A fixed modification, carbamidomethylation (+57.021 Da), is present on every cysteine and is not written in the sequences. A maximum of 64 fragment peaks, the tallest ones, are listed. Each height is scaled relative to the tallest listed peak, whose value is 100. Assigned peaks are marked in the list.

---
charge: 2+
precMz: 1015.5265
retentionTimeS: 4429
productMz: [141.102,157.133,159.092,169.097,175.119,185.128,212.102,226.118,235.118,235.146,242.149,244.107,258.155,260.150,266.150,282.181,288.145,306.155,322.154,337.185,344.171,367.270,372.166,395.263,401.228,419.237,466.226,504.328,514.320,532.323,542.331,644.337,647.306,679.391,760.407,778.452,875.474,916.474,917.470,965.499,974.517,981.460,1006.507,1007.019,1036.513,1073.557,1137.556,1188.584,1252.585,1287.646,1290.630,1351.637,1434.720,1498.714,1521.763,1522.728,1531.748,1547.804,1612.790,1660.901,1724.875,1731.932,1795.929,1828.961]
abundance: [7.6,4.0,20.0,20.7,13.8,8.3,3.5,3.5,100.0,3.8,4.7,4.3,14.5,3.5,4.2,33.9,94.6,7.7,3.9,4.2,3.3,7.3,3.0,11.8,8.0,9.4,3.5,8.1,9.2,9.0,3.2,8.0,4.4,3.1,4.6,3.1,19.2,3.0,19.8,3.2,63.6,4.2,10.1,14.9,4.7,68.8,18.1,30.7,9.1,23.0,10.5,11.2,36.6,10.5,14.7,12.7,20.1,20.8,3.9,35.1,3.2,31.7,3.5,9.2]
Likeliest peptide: not identified
Precursor neutral mass: 2029.038 Da

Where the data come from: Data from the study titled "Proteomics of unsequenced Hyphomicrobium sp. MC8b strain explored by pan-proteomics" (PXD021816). Sampled organism(s): Hyphomicrobium sp. MC8b. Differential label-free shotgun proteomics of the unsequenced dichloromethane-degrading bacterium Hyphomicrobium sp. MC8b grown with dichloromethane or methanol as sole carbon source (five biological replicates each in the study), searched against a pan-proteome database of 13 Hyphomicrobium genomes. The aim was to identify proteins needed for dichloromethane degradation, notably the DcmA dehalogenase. Recorded for this sample: strain: MC8b; material: cells; medium: mineral minimal medium; time: exponential phase; genome: PRJEB40967. Proteolysis: trypsin. Instrument used: Q Exactive HF.